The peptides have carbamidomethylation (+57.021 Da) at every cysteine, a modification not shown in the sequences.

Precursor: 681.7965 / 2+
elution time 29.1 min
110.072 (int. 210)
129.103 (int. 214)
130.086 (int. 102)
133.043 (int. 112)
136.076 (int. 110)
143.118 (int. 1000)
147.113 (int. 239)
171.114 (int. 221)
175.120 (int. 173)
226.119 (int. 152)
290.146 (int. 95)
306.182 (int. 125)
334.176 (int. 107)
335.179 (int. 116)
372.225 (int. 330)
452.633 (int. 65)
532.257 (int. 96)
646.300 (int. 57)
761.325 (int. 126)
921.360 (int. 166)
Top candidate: GIGDVCDNCPQK
Match confidence: 99%
Molecular formula: C53H87N17O21S2 | Calculated monoisotopic mass: 1361.5704 Da | Share of listed intensity explained: 74% | Source protein: Cartilage oligomeric matrix protein (COMP, F6U3D3) | Residues: 406-417 | Measured neutral mass: 1361.578 Da | Termini: one end was not made by the enzyme
Labelled peaks:
- 129.103: y1-H2O
- 130.086: y1-NH3
- 133.043: immonium C(cam)
- 143.118: a2
- 147.113: y1
- 171.114: b2
- 226.119: int(PQ)
- 372.225: y3
- 532.257: y4
- 646.300: y5
- 761.325: y6
- 921.360: y7

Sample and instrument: The analysed material came from Equus caballus. Sample details: material: synovial fluid; extract: ProteoMiner depleted. The protease here was trypsin. The peptides were measured on Q Exactive.